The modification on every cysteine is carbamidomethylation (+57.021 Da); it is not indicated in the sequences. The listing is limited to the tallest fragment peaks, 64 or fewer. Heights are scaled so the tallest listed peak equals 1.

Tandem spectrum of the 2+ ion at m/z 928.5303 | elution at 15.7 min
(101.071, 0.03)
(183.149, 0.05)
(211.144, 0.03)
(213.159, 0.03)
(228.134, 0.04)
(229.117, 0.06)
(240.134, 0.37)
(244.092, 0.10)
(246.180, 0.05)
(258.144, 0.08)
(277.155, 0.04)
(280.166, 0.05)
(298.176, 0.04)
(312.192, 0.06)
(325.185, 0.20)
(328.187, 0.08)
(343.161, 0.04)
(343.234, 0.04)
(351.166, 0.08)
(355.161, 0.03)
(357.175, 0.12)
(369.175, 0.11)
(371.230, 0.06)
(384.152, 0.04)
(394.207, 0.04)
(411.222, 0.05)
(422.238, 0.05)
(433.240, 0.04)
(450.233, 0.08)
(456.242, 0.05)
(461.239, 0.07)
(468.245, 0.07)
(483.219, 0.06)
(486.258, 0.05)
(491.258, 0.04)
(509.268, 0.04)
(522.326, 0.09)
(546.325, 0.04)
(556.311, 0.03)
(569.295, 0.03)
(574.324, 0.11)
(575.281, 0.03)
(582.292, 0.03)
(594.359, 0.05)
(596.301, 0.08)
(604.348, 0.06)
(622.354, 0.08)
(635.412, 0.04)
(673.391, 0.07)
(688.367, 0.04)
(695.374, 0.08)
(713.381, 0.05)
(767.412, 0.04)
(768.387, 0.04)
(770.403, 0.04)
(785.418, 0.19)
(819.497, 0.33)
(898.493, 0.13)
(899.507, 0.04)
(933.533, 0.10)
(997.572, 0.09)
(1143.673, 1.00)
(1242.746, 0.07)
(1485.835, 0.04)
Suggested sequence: GTVLDQVPINPSLYLVK
P(correct): 0.99
Modifications: none
Chemical formula: C86H142N20O25
Calculated mass: 1855.0455 Da
Backbone bonds with an ion: 10 of 16
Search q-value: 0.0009
Matched peaks: 246.180 y2 | 522.326 y4 | 635.412 y5 | 819.497 y7 | 933.533 y8 | 1143.673 y10 | 1242.746 y11 | 1485.835 y13 | 258.144 b3 | 371.230 b4 | 486.258 b5 | 713.381 b7 | 240.134 b3-18 | 468.245 b5-18 | 596.301 b6-18 | 695.374 b7-18 | 343.234 a4 | 183.149 PI-28 internal | 211.144 PI internal | 213.159 VL internal | 228.134 QV internal | 229.117 LD internal | 244.092 DQ internal | 277.155 LY internal | 280.166 PSL-18 internal | 298.176 PSL internal | 325.185 QVP internal | 328.187 VLD internal | 343.161 DQV internal | 357.175 LDQ internal | 422.238 PINP internal | 456.242 VLDQ internal | 461.239 PSLY internal | 509.268 PINPS internal | 574.324 PSLYL internal | 622.354 PINPSL internal | 673.391 PSLYLV internal | 101.071 Q immonium

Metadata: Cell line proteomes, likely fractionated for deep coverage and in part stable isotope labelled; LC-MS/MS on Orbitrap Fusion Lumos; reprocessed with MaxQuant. Digestion was done with trypsin. Mass spectrometer: Orbitrap Fusion Lumos.